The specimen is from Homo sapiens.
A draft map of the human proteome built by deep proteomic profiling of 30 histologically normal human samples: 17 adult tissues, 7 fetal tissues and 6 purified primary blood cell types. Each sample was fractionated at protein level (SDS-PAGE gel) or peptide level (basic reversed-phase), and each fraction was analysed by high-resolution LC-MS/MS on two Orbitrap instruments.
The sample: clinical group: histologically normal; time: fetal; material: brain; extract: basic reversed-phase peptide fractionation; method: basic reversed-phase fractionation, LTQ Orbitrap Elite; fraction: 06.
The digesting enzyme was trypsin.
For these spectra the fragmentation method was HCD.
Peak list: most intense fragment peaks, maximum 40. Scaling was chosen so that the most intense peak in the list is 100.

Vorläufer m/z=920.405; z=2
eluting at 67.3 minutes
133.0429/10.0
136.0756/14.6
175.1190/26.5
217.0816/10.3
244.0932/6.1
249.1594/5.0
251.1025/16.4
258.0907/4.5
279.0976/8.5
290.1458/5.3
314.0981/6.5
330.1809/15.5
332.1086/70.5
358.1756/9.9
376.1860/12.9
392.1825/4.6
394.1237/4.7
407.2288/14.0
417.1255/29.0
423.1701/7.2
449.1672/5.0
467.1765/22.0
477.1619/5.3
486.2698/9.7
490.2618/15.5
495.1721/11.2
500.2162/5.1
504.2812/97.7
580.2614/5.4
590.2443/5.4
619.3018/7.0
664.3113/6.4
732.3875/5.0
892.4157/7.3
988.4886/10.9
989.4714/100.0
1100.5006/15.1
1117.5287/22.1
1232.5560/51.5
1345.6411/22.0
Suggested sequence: TDDYLDQPC(+57.02)LETVN(+0.98)R
Estimated probability: 0.99
Also possible: none found
Mods: carbamidomethylation on C9 and deamidation on N14; Elemental formula: C76H118N20O31S; Bond coverage: 12 of 14; Protein match: Rab GDP dissociation inhibitor alpha (GDI1, P31150); Organism: Homo sapiens; Precursor neutral mass: 1838.795 Da; Order not fixed by the main ion series: T1-D2, T12-V13
Assignments:
133.0429/10.0 immonium C(cam)
136.0756/14.6 immonium Y
175.1190/26.5 y(1)
217.0816/10.3 b(2)
244.0932/6.1 int DQ
249.1594/5.0 none
251.1025/16.4 int DY-CO
258.0907/4.5 int PC(+57.02)
279.0976/8.5 int DY
290.1458/5.3 y(2)
314.0981/6.5 b(3)-H2O
330.1809/15.5 none
332.1086/70.5 b(3)
358.1756/9.9 none
376.1860/12.9 none
392.1825/4.6 int DYL
394.1237/4.7 int DDY
407.2288/14.0 none
417.1255/29.0 none
423.1701/7.2 none
449.1672/5.0 none
467.1765/22.0 a(4)
477.1619/5.3 b(4)-H2O
486.2698/9.7 none
490.2618/15.5 y(4)
495.1721/11.2 b(4)
500.2162/5.1 int PC(+57.02)LE
504.2812/97.7 none
580.2614/5.4 none
590.2443/5.4 b(5)-H2O
619.3018/7.0 y(5)
664.3113/6.4 none
732.3875/5.0 y(6)
892.4157/7.3 y(7)
988.4886/10.9 none
989.4714/100.0 y(8)
1100.5006/15.1 y(9)-NH3
1117.5287/22.1 y(9)
1232.5560/51.5 y(10)
1345.6411/22.0 y(11)